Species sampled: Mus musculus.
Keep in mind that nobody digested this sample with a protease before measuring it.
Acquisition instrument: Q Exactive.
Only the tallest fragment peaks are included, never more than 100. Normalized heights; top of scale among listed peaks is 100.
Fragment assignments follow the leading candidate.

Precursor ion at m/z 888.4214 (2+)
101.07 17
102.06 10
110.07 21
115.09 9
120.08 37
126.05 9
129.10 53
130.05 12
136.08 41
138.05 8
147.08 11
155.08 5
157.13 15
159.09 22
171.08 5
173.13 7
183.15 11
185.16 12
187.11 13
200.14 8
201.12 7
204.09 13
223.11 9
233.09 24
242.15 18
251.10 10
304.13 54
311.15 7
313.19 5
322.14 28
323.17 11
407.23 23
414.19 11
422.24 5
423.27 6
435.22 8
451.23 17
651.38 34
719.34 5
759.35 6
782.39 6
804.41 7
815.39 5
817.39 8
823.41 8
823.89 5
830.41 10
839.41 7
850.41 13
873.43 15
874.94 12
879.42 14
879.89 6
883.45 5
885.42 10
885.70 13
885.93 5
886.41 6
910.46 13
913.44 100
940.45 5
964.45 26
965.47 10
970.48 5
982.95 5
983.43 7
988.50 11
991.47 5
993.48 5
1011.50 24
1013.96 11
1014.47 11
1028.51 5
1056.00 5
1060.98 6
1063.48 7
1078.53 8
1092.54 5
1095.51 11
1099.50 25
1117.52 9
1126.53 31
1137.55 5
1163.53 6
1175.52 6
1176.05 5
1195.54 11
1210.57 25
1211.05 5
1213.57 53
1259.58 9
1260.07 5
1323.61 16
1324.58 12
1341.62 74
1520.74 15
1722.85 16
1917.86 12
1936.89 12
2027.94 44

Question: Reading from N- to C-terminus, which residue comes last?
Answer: L/I = leucine or isoleucine.

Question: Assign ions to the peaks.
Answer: y5+ (651.38), y8+ (910.46), y9+ (1011.50), y10+ (1126.53), y11+ (1213.57), y12+ (1341.62), b2+ (251.10), b3+ (322.14), b4+ (435.22), y9-H2O+ (993.48), y12-H2O+ (1323.61), y12-NH3+ (1324.58), y13-NH3++ (719.34), b2-H2O+ (233.09), b3-H2O+ (304.13), a2+ (223.11), a4+ (407.23), prec-H2O++ (879.42), AIQ internal (313.19), Imm-Q (101.07), Imm-Y (136.08)

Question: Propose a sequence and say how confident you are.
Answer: {"YSAIQSDTSGDYRTVL": 0.90}

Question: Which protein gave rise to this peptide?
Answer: Annexin A3 (Anxa3, O35639), residues 300 to 315.

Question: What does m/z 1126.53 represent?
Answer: The peak at m/z 1126.53 is the ion y10+, which here means the last 10 residues (DTSGDYRTVL), charge 1+.